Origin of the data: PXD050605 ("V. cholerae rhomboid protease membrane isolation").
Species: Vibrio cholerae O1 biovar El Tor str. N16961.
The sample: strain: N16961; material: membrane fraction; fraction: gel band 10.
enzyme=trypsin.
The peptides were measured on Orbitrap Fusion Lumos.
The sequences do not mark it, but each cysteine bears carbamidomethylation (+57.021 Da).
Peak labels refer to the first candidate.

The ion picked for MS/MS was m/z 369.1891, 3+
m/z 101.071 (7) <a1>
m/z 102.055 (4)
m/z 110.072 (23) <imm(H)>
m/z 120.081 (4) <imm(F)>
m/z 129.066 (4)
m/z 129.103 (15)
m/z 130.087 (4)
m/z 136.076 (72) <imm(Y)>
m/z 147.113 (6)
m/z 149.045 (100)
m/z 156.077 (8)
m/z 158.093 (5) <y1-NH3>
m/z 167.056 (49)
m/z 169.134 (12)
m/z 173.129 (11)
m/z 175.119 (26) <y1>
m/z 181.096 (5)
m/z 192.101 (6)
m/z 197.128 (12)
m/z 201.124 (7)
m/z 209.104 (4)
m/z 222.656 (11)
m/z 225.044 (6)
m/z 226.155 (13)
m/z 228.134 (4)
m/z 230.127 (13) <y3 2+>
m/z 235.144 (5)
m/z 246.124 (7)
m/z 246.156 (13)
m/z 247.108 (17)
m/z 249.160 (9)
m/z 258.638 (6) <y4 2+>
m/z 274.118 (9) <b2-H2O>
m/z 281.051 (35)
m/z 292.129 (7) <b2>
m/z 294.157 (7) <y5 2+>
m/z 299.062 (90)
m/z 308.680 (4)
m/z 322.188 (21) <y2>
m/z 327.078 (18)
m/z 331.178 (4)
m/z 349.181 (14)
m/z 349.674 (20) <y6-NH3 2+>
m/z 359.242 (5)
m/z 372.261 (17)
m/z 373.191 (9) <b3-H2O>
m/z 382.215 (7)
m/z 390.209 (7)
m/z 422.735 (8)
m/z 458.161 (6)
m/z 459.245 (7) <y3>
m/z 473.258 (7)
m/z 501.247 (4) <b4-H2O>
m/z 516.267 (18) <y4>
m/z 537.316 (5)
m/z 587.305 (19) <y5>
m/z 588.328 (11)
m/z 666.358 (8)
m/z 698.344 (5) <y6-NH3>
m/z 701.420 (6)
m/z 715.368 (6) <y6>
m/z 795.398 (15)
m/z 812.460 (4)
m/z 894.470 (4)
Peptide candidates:
1. QYVQAGHFR - very strong
Mods: none
Chemical formula: C50H72N16O13
Mass error: -0.9 ppm
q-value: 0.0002
Protein: Sigma-54 dependent response regulator (VC_2135, Q9KQ67)
Position in protein: 277-285
Observed mass: 1104.545 Da